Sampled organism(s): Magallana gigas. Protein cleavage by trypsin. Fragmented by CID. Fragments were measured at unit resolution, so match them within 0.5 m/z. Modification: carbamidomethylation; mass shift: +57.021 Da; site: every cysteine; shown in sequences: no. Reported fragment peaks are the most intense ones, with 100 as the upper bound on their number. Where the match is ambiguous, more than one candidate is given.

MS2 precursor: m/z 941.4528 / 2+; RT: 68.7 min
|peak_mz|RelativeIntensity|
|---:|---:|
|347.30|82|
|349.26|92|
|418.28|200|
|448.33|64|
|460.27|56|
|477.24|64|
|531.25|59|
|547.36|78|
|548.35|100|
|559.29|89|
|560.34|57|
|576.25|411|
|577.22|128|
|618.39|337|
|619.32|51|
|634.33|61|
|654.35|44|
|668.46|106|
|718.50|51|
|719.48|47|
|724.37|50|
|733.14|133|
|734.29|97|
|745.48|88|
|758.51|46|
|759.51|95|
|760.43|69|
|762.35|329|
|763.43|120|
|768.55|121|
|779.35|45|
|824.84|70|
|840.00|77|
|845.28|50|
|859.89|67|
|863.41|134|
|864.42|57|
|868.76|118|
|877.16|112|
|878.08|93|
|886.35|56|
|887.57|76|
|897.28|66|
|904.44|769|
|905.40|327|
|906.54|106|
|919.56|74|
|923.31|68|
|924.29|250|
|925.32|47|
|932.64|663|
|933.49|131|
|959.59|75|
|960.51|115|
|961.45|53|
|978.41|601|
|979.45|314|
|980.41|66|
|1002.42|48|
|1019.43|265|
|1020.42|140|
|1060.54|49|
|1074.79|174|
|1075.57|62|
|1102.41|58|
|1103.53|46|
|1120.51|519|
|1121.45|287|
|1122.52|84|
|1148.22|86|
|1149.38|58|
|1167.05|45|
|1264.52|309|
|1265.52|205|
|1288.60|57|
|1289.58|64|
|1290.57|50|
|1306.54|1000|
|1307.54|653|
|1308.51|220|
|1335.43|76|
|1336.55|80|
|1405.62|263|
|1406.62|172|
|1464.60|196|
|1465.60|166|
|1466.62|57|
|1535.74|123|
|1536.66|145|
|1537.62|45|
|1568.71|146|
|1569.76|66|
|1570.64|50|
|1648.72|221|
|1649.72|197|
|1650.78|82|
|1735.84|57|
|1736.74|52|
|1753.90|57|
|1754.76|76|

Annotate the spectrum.
1306.54 -> y12, 904.44 -> y9, 932.64 -> prec-H2O++, 1307.54 -> y12 iso1, 978.41 -> b8, 1120.51 -> y11, 576.25 -> b5, 618.39 -> y6, 762.35 -> b6, 905.40 -> y9 iso1, 979.45 -> b8 iso1, 1264.52 -> b11, 1121.45 -> y11 iso1, 1019.43 -> y10, 1405.62 -> y13, 1648.72 -> b15, 1265.52 -> b11 iso1, 418.28 -> y4, 1649.72 -> b15 iso1, 1464.60 -> b13, 1406.62 -> y13 iso1, 1465.60 -> b13 iso1, 1568.71 -> y14, 1536.66 -> b14 iso1, 1020.42 -> y10 iso1, 863.41 -> b7, 577.22 -> b5 iso1, 1535.74 -> b14, 768.55 -> b14++, 763.43 -> b6 iso1, 960.51 -> b8-H2O, 668.46 -> b12++, 548.35 -> a5, 559.29 -> b5-NH3, 347.30 -> y3, 1336.55 -> b12 iso1, 547.36 -> y5, 1335.43 -> b12, 1754.76 -> y16 iso1, 1569.76 -> y14 iso1, 477.24 -> b4, 1289.58 -> y12-NH3, 1102.41 -> y11-H2O, 1288.60 -> y12-H2O, 864.42 -> b7 iso1, 1753.90 -> y16, 886.35 -> y9-H2O, 460.27 -> b4-NH3, 619.32 -> y6 iso1, 1290.57 -> y12-NH3 iso1, 1002.42 -> y10-NH3

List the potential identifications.
KGQYVWTDGNDAEALSK, 99%